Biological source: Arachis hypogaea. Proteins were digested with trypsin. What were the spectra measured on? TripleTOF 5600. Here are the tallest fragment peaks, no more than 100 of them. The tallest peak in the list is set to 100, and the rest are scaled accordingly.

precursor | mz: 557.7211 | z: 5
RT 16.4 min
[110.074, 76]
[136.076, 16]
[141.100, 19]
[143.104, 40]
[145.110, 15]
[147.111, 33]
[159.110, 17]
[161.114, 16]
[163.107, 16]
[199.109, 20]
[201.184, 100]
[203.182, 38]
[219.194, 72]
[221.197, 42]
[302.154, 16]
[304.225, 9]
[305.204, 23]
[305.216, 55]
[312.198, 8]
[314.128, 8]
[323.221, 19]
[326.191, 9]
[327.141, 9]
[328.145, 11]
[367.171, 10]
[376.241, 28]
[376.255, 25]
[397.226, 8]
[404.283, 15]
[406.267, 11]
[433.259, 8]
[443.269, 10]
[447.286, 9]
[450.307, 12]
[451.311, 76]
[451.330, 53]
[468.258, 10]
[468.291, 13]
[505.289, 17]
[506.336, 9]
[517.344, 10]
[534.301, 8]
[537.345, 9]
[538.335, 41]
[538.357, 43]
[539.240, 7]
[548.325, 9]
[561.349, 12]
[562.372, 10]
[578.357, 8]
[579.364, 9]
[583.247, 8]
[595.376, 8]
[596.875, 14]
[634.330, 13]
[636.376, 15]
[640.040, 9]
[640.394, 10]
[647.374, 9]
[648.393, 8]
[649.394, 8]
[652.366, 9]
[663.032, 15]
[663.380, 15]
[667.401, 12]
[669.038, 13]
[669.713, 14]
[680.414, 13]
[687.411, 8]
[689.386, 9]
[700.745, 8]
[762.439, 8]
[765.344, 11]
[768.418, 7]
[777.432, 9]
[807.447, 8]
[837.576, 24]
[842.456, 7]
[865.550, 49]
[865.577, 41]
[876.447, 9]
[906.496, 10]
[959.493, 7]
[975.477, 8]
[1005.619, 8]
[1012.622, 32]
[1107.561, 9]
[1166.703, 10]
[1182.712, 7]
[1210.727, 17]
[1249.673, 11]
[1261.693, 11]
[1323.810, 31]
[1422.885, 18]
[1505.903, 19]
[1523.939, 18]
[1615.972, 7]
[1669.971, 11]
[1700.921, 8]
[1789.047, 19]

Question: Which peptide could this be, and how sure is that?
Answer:
* (+304.21)-AGK(+304.21)FPTLVTHQESLESK(+304.21)	near certain, 99%

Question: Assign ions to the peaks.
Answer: immonium H 110.074 | THQ internal 367.171 | b1 376.255 | y1 451.311 | y2 538.357 | b6-H2O²⁺ 596.875 | b12³⁺ 640.040 | y3-H2O 649.394 | y3 667.401 | b13³⁺ 669.038 | a3 837.576 | b3 865.577 | b4 1012.622 | b6 1210.727 | y8 1261.693 | b7 1323.810 | b8 1422.885 | b9-H2O 1505.903 | b9 1523.939 | b11 1789.047

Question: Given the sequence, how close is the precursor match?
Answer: The error is -9.3 ppm, given a calculated m/z of 557.7263.

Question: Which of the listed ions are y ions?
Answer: y1, y2, y3 and y8.

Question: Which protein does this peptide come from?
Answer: 60S ribosomal protein L10a (Ahy_A02g007146, A0A445EBM0), residues 211 to 227; the same sequence is also encoded elsewhere (other genes: 2).